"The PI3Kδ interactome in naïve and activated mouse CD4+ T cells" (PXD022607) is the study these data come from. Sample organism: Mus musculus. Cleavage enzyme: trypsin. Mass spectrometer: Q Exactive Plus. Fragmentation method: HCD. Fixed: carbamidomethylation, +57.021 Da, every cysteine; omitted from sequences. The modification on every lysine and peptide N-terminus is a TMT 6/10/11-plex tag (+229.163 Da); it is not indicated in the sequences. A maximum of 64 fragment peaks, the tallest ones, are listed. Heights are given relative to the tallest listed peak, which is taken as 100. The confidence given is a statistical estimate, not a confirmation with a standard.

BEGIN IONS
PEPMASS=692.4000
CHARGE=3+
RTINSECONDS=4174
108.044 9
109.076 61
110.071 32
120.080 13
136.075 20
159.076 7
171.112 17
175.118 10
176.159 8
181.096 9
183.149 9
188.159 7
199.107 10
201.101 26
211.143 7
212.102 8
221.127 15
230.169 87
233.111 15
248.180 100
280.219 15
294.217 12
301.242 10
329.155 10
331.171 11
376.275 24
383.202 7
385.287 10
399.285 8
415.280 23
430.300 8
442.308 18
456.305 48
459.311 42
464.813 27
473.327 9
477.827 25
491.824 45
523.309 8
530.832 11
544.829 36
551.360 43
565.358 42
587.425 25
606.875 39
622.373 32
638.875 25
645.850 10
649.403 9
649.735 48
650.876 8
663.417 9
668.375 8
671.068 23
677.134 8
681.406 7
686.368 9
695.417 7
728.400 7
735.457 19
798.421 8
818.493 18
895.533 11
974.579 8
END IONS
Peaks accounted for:
376.275 → y(1)+
523.309 → y(2)+
686.368 → y(3)+
587.425 → b(1)+
294.217 → b(1)++
399.285 → b(3)++
456.305 → b(4)++
491.824 → b(5)++
565.358 → b(6)++
638.875 → b(7)++
695.417 → b(8)++
459.311 → y(2)-CH4SO+
622.373 → y(3)-CH4SO+
735.457 → y(4)-CH4SO+
671.068 → prec-CH4SO+++
120.080 → F immonium
136.075 → Y immonium
230.169 → whole tag
Putative peptide: KPLNAFM[+15.9949]LYM[+15.9949]K
How sure: 0.99
PTMs: oxidation on M7 and oxidation on M10; Formula: C88[13C]12H162N17[15N]3O22S2; Calculated monoisotopic mass: 2074.1928 Da; Precursor mass error: -7.0 ppm; Share of listed intensity explained: 38%; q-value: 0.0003